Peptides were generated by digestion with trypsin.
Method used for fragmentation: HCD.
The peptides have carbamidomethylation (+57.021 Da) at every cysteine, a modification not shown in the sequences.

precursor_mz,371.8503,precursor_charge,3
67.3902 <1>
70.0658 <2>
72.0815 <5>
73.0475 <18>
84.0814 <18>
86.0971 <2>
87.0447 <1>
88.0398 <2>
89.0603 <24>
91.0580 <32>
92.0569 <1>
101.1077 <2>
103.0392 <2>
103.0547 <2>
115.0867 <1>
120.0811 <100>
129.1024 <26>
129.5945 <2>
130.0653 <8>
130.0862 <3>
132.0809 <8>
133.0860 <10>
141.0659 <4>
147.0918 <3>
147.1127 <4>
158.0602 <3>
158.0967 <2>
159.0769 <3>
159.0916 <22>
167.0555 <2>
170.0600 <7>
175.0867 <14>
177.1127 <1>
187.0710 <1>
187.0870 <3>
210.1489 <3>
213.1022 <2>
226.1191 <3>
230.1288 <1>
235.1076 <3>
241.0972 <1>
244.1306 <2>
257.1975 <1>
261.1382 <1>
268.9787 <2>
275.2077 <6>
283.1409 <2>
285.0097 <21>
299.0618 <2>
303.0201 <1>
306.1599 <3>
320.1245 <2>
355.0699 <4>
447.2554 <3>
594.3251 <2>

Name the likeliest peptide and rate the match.
1) FWADFGDKK [98%]

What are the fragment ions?
ion	m/z
imm(K-NH3)	84.0814
imm(D)	88.0398
imm(K)	101.1077
imm(F)	120.0811
y1-H2O+	129.1024
y2-NH3++	129.5945
y1-NH3+	130.0862
y1+	147.1127
imm(W)	159.0916
y2-H2O+	257.1975
y2+	275.2077
a2+	306.1599
internal DFG	320.1245
y4+	447.2554
y5+	594.3251

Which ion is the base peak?
The identity of the m/z 120.0811 peak is imm(F): the immonium ion of phenylalanine.